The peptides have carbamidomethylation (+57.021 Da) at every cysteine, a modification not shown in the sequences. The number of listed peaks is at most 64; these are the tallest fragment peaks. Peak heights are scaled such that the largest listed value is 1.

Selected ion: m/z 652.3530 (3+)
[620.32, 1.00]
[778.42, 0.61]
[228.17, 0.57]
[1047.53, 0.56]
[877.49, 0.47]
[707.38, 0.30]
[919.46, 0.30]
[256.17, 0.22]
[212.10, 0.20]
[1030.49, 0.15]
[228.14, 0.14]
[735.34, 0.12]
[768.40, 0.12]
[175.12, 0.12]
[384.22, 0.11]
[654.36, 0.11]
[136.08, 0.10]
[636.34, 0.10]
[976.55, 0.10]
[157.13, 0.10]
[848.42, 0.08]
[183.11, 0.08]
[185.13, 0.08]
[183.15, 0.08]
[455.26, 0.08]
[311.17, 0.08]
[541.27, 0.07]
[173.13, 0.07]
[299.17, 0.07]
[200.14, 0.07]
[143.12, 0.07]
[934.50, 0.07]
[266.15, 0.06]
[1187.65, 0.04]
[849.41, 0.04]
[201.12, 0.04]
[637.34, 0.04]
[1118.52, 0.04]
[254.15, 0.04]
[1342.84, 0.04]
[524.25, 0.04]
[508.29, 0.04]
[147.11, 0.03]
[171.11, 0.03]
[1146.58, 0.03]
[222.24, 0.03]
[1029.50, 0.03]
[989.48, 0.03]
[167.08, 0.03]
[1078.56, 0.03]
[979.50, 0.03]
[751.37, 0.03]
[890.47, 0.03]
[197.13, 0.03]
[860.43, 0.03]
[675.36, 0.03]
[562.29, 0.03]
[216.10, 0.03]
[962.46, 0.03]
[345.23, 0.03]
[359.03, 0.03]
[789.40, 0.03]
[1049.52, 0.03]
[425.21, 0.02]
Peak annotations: {"y1 +R": 175.12, "y3 +AV": 345.23, "y4 +Y": 508.29, "y5 +Q": 636.34, "y6 +A": 707.38, "y7 +A": 778.42, "y8 +V": 877.49, "y9 +V": 976.55, "y11 +PN": 1187.65, "b2 +LN": 228.14, "b3 +A": 299.17, "b5 +QN": 541.27, "b6 +I": 654.36, "b7 +N": 768.40, "b9 +PN": 979.50, "b10 +V": 1078.56, "b5-NH3": 524.25, "b6-NH3": 637.34, "b7-NH3": 751.37, "b8-NH3": 848.42, "b9-NH3": 962.46, "a2": 200.14, "internal PNV": 311.17, "internal NVVA": 384.22, "internal NPNV": 425.21, "imm(Y)": 136.08}
Suggested sequence: LNAQNINPNVVAAQYAVR (99%)
Calculated monoisotopic mass: 1954.0385 Da
Error: -0.7 ppm
Share of listed intensity explained: 40%
Neutral mass: 1954.037 Da

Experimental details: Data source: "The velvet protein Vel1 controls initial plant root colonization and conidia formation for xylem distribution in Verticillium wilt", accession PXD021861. Organism of origin: Verticillium dahliae JR2. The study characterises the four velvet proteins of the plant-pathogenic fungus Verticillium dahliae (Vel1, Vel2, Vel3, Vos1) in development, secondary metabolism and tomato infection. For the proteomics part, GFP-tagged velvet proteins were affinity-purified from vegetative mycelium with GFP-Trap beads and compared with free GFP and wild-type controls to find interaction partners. Sample conditions: strain: JR2; material: mycelium; medium: potato dextrose medium; time: 72 h growth; extract: GFP-Trap affinity pull-down. The proteins had been digested by trypsin. MS used: Q Exactive HF. Fragment m/z values are singly charged equivalents where a charge could be assigned, and as recorded otherwise.